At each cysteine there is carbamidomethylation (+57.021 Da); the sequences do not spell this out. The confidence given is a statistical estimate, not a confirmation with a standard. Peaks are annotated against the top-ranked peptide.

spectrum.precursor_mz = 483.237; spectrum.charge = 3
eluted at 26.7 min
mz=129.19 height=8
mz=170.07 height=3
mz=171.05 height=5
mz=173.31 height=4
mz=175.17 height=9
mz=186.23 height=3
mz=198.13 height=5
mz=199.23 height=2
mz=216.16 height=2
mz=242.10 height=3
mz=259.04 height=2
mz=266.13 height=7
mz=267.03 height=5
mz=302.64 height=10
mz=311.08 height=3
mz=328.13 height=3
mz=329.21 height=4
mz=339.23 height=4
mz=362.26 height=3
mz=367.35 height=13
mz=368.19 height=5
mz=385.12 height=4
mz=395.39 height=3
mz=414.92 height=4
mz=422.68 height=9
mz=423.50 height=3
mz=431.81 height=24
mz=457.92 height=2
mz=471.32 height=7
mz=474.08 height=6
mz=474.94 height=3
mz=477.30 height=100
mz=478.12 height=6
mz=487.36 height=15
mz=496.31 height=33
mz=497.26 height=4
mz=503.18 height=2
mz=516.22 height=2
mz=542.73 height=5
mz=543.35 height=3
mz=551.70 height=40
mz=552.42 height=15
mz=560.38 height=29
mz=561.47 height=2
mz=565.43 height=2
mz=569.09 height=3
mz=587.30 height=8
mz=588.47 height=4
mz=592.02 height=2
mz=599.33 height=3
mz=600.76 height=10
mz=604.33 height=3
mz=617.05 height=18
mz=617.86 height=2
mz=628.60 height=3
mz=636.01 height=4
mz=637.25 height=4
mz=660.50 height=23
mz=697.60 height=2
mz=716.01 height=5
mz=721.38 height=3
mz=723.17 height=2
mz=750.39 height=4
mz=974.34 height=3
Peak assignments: 175.17 y1 +R, 604.33 y5, 302.64 y5 2+, 367.35 y6 2+ +E, 431.81 y7 2+ +E, 496.31 y8 2+ +E, 560.38 y9 2+ +Q, 617.05 y10 2+ +L, 660.50 y11 2+ +S, 216.16 b2 +QS, 329.21 b3 +L, 637.25 b11 2+, 587.30 y5-NH3, 487.36 y8-H2O 2+, 198.13 b2-H2O, 422.68 b7 2+ or y7-H2O 2+, 551.70 y9-H2O 2+ or y9-NH3 2+, 477.30 precursor-H2O 3+, 588.47 y5-NH3 isotope
Putative peptide: QSLQEEEAMARR - secure
Share of listed intensity explained: 66%
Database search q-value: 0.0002
Residues the ladder does not order: A8-R11

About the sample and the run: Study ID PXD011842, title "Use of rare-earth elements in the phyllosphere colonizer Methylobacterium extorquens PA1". This sample is of Methylorubrum extorquens PA1 origin. Recorded for this sample: strain: PA1; material: bacterial cells; setting: in planta (Arabidopsis thaliana phyllosphere). The peptides result from digestion with trypsin. MS instrument: Orbitrap Fusion | fragmentation: HCD. Fragment masses are of low resolution, good to about 0.5 m/z.